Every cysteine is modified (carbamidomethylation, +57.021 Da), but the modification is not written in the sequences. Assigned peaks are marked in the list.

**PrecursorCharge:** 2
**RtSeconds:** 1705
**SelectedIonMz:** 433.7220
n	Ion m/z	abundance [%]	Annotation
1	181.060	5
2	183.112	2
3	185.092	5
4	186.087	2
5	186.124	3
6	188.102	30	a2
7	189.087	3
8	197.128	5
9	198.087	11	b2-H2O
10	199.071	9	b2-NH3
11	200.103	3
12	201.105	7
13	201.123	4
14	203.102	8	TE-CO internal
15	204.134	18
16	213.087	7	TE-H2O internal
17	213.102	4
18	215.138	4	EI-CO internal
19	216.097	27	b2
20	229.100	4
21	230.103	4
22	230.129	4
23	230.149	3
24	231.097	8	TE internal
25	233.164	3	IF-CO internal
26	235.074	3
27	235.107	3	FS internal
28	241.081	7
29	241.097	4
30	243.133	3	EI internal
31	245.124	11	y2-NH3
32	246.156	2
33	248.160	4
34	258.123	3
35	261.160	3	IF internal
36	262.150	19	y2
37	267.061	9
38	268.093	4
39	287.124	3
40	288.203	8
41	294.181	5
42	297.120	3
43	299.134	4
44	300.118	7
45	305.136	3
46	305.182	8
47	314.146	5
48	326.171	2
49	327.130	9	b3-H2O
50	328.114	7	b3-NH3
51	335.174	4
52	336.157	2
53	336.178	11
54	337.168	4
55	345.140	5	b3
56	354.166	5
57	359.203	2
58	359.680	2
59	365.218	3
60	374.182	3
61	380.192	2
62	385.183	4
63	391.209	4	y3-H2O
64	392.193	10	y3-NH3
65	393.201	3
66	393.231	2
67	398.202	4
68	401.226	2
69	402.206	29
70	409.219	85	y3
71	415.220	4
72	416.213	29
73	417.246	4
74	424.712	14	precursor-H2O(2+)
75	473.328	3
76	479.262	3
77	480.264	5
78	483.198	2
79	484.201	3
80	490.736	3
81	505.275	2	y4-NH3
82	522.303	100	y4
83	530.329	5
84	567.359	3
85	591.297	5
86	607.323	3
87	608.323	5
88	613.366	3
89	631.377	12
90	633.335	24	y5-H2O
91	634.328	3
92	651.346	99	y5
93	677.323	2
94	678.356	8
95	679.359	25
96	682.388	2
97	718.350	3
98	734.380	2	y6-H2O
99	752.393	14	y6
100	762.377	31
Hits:
- NTEIFSR (prob. 99%)
Molecular formula: C37H59N11O13 | Matched intensity: 56% | Cleavages seen: 5 of 6 | Source protein: Phospholipase (CTHT_0038480, G0S8L2) | Organism: Chaetomium thermophilum | Measured neutral mass: 865.429 Da

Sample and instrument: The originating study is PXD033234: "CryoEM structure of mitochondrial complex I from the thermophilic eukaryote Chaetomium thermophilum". Sample source (organism): Thermochaetoides thermophila. Recorded for this sample: material: purified mitochondrial complex I. Digestion was done with trypsin. Instrument = Orbitrap Fusion Lumos; fragmentation = HCD.